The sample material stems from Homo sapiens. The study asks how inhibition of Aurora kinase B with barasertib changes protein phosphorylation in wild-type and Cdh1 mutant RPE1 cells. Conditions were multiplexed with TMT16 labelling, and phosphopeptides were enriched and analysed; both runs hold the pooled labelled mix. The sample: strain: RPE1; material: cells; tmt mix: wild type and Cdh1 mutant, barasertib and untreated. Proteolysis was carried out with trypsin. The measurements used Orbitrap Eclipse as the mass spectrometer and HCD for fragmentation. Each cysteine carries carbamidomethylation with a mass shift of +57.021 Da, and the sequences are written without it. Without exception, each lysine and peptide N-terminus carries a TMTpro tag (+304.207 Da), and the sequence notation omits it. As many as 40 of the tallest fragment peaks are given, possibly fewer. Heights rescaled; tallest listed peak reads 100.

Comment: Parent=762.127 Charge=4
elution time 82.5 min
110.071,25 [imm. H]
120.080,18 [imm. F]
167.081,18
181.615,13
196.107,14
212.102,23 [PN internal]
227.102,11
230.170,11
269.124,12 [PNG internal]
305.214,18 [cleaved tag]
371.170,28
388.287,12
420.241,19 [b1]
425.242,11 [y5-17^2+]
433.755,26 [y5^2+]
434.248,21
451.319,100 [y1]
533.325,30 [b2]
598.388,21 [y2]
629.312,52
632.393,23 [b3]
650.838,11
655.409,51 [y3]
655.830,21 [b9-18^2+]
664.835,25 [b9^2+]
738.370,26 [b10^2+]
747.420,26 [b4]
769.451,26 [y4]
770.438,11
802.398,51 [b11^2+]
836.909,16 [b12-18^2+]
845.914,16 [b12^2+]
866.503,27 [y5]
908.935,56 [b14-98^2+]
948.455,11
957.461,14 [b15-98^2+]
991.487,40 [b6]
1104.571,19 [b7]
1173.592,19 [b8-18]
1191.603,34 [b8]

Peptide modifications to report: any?
Yes, modified as follows: phosphorylation on S14.

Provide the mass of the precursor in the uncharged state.
3044.479 Da. Working: subtract the proton mass 1.00728 from the m/z, then multiply by 4.

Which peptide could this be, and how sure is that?
DLVDEDLSHFQSGS[+79.9663]PPAPNGFK [90%]; else DLVDEDLSHFQS[+79.9663]GSPPAPNGFK [5%]

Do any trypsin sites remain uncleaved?
The peptide contains none.